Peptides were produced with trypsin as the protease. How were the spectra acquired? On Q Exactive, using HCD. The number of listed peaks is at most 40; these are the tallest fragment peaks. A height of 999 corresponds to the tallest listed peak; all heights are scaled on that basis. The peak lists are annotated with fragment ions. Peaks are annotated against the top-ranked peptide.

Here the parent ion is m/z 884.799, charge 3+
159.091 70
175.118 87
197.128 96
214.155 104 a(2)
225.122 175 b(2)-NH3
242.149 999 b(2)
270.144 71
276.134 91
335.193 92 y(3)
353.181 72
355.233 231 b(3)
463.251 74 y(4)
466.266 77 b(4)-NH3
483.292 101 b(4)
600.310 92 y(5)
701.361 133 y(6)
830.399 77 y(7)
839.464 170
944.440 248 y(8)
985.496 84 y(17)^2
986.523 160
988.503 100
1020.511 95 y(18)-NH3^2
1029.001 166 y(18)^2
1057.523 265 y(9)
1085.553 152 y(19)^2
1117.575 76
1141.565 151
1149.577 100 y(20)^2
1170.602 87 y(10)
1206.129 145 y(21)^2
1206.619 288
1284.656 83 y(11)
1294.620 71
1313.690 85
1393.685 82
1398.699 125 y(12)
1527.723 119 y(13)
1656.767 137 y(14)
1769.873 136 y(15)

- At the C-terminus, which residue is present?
  K = lysine.

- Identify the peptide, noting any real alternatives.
  LQLQLSSILEENNLLNETHQTSK
Match probability: 99%